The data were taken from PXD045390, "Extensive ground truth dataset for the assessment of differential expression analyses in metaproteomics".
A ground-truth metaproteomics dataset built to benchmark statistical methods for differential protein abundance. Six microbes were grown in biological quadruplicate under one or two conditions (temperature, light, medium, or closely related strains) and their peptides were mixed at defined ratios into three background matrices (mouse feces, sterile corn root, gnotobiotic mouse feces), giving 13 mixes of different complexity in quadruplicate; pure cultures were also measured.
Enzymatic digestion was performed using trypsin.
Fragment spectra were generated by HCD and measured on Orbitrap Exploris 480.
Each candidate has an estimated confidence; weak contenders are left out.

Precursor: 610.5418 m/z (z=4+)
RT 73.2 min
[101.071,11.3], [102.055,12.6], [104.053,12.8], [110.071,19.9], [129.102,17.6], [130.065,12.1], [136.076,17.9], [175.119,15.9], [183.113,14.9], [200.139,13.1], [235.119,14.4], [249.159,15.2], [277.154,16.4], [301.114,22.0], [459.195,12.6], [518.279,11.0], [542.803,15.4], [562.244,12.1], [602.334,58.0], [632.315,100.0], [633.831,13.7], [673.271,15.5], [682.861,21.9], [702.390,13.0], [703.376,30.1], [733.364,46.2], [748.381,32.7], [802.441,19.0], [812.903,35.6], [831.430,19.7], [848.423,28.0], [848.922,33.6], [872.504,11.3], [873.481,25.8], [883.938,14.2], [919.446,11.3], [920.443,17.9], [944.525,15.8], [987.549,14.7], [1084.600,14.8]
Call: QVSDDQAAEMVFRQEDLDKSK, 90%
Modifications: none
Elemental formula: C101H163N29O39S
Monoisotopic mass: 2438.1384 Da
Mass error: -0.1 ppm
Cleavages seen: 6 of 20
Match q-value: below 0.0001
Measured neutral mass: 2438.138 Da
Stretches of unproven order: Q1-D5, V11-K21
Peak assignments: 101.071 a1, 102.055 immonium E, 104.053 immonium M, 129.102 y1-H2O, 200.139 a2, 632.315 y16+++, 673.271 b6, 682.861 y11++, 748.381 y12++, 812.903 y13++, 848.423 y14++, 848.922 y14++ isotope, 883.938 y15++